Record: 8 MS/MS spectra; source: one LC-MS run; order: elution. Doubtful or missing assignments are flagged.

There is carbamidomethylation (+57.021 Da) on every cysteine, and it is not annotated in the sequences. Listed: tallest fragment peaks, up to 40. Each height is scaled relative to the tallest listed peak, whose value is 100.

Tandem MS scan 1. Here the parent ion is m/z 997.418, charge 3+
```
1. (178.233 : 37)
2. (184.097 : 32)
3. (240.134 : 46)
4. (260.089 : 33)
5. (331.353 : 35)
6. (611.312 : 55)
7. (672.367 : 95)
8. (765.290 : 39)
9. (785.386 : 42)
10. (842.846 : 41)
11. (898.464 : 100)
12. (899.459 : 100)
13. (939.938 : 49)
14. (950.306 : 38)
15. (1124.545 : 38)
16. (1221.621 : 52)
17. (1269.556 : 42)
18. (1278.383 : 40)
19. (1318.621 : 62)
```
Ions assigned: nothing assigned
Proposed peptide: no reliable match

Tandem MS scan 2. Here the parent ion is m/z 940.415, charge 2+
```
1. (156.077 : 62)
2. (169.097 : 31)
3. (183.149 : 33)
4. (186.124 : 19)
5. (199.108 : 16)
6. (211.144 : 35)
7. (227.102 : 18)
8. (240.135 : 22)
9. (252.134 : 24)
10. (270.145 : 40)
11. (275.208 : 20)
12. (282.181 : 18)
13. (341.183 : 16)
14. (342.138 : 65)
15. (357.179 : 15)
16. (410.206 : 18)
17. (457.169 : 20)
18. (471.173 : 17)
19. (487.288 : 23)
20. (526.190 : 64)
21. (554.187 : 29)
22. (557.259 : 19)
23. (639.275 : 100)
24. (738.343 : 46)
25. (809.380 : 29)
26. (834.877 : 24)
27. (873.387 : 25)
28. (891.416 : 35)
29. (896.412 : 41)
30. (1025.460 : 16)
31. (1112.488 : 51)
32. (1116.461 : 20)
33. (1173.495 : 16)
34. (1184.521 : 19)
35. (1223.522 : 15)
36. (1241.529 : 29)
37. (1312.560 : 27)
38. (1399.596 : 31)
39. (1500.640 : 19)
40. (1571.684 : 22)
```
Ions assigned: nothing assigned
Proposed peptide: no peptide assigned

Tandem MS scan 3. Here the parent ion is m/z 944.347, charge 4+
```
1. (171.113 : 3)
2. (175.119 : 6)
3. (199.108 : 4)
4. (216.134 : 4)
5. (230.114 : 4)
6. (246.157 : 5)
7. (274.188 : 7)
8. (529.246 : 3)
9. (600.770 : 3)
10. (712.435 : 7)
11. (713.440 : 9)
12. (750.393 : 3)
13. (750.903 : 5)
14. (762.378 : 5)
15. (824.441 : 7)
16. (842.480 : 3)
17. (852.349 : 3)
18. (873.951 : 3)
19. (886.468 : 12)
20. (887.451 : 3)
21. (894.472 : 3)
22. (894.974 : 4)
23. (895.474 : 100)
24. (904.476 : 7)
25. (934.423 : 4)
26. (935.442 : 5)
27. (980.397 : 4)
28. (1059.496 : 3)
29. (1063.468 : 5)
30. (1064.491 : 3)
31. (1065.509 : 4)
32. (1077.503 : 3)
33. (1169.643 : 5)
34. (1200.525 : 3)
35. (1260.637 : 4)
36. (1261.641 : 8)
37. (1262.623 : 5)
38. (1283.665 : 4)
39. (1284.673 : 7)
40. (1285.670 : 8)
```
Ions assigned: 175.12 y1 | 762.38 y6 | 934.42 y8 | 1063.47 y9 | 1200.53 y10 | 600.77 y10^2 | 980.40 y17^2 | 199.11 b2 | 171.11 a2
Proposed peptide: TPT(ph)PLMANDS(ph)TETS(ph)EAGEEEEDHEGDSENKER
Match probability: 0.10
Other candidates: TPT(ph)PLMANDS(ph)TET(ph)SEAGEEEEDHEGDSENKER 0.05; TPT(ph)PLMANDS(ph)T(ph)ETSEAGEEEEDHEGDSENKER 0.05; TPT(ph)PLMANDSTET(ph)S(ph)EAGEEEEDHEGDSENKER 0.05; something unlisted 0.75

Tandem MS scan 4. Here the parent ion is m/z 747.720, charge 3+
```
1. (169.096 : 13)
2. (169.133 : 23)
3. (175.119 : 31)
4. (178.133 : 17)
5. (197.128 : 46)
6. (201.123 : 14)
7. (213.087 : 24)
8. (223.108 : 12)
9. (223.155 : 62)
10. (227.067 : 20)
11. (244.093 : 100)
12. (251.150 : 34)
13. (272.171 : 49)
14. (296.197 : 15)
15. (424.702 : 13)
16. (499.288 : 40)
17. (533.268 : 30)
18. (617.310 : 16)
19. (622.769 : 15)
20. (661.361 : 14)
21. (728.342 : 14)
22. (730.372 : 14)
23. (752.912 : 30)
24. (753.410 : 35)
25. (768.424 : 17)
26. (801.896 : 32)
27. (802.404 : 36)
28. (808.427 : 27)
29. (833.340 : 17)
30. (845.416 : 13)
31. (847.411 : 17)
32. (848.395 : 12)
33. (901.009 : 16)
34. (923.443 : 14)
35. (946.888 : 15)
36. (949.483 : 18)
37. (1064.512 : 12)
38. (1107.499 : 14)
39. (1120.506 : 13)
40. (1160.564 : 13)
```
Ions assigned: 499.29 y5 | 768.42 y8 | 1120.51 y11 | 801.90 y16^2 | 949.48 y19^2 | 244.09 b2 | 752.91 y16-H3PO4^2 | 227.07 b2-NH3 | 728.34 b14-NH3^2 | 296.20 internal VPV | 753.41 y16-H3PO4^2 iso1 | 802.40 y16^2 iso1
Proposed peptide: DQVPVVPGSLKGQS(ph)PTAPGPTK at M+1
Match probability: 0.80
Other candidates: DQVPVVPGSLKGQSPT(ph)APGPTK at M+1 0.05
From protein: Microtubule-associated protein 6 (Map6, Q7TSJ2)
Position in protein: 619-640
Organism: Mus musculus

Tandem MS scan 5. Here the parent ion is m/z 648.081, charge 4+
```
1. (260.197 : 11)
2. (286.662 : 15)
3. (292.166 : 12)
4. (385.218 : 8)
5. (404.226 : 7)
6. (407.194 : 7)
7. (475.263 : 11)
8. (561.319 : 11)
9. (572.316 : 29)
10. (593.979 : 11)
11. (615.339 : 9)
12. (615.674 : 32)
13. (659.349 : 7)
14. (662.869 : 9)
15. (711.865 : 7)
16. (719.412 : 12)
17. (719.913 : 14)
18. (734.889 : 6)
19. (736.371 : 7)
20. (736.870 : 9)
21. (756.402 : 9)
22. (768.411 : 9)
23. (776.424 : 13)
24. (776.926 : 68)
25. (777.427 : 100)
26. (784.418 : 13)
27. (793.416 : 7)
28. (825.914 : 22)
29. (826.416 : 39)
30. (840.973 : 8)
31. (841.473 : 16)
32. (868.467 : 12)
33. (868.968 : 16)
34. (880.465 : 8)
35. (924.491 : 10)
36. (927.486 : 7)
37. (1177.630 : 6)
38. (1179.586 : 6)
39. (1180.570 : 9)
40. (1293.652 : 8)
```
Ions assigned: 404.23 y4 | 475.26 y5 | 572.32 y6 | 286.66 y6^2 | 659.35 y7 | 756.40 y8 | 924.49 y10 | 880.47 b9-H3PO4 | 1177.63 b12-H3PO4 | 734.89 b15-H3PO4^2 | 784.42 b16-H3PO4^2 | 868.47 b18-H3PO4^2 | 868.97 b18-H3PO4^2 iso1
Proposed peptide: ASRPLS(ph)ASQPSLPHGVPAPSPAASAR
Match probability: 0.30
Other candidates: ASRPLSAS(ph)QPSLPHGVPAPSPAASAR 0.30; AS(ph)RPLSASQPSLPHGVPAPSPAASAR 0.25; ASRPLSASQPS(ph)LPHGVPAPSPAASAR 0.05
From protein: Potassium/sodium hyperpolarization-activated cyclic nucleotide-gated channel 2 (Hcn2, O88703)
Position in protein: 788-813
Organism: Mus musculus

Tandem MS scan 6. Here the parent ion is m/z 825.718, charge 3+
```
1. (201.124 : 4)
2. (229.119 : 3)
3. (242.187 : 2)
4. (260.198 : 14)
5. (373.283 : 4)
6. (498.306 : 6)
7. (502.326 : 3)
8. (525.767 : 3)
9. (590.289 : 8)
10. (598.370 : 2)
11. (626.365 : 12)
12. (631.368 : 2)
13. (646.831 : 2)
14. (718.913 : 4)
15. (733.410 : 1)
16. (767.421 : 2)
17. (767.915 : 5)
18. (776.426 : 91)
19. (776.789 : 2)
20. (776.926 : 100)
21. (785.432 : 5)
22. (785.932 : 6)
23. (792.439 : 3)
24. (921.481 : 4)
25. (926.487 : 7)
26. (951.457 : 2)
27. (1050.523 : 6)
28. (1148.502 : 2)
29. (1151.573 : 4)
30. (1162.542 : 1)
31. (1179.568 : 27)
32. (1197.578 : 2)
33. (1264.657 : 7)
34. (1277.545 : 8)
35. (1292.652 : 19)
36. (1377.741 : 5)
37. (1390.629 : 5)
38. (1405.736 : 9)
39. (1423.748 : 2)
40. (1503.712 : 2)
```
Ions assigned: 951.46 y8 | 1179.57 y10 | 1292.65 y11 | 1405.74 y12 | 1162.54 y10-NH3
Proposed peptide: LEECHPSGCLIDLCLQMGVIM
Match probability: 0.55
Other candidates: something unlisted 0.45

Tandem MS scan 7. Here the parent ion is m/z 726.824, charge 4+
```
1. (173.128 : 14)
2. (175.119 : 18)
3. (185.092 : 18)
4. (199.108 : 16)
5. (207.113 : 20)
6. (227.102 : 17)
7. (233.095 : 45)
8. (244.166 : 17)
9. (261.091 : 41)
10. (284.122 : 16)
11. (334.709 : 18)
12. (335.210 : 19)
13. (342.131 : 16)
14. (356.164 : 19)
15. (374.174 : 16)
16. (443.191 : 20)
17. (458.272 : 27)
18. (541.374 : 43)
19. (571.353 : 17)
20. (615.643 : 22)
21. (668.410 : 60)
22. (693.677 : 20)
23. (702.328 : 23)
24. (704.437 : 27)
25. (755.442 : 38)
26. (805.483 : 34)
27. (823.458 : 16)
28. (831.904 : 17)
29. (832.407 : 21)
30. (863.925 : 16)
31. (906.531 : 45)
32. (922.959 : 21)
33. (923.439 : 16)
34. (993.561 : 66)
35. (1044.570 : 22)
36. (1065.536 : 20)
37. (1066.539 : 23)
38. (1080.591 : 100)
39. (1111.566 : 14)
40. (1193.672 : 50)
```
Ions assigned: 175.12 y1 | 458.27 y4 | 571.35 y5 | 668.41 y6 | 334.71 y6^2 | 755.44 y7 | 335.21 y6^2 iso1
Proposed peptide: DDDSDVHS(ph)PRYSFSDDTKSPLSVPR at M+2
Match probability: 0.25
Other candidates: DDDSDVHSPRY(ph)SFSDDTKSPLSVPR at M+2 0.15; DDDS(ph)DVHSPRYSFSDDTKSPLSVPR at M+2 0.10; DDDSDVHSPRYSFS(ph)DDTKSPLSVPR at M+2 0.05; something unlisted 0.45

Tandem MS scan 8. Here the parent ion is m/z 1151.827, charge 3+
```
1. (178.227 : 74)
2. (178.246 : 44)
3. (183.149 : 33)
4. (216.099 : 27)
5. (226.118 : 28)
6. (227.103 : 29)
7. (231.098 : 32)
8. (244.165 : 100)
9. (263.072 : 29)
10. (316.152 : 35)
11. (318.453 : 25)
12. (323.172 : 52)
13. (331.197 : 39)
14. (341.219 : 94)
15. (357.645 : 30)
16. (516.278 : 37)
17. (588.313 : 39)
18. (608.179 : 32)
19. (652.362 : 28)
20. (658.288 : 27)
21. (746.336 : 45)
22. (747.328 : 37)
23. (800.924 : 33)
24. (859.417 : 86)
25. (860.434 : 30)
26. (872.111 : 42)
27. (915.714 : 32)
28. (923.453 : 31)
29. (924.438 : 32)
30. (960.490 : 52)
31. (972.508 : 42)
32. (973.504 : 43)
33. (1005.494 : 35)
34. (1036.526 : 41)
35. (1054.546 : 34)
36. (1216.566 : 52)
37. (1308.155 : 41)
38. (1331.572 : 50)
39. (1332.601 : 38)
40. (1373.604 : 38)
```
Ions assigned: 244.17 y2 | 331.20 y3 | 516.28 y5 | 316.15 y6^2 | 746.34 y7 | 859.42 y8 | 972.51 y9 | 1216.57 y11 | 1331.57 y12 | 973.50 y9 iso1
Proposed peptide: T(ph)PGLS(ph)QSLALSSDESLDM(ox)IDDEILDDGQSPK at M+1
Match probability: 0.15
Other candidates: T(ph)PGLSQS(ph)LALSSDESLDM(ox)IDDEILDDGQSPK at M+1 0.10; TPGLSQS(ph)LALS(ph)SDESLDM(ox)IDDEILDDGQSPK at M+1 0.10; TPGLS(ph)QS(ph)LALSSDESLDM(ox)IDDEILDDGQSPK at M+1 0.05; something unlisted 0.60

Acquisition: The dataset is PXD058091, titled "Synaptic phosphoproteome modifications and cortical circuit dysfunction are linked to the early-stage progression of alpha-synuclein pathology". Sample source (organism): Mus musculus. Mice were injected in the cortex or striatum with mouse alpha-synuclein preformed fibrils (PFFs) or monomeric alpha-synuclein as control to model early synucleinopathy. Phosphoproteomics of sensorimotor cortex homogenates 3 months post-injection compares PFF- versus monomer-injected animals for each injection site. The proteins were cleaved with trypsin. The instrument in this experiment was Orbitrap Fusion Lumos; ions were fragmented by HCD.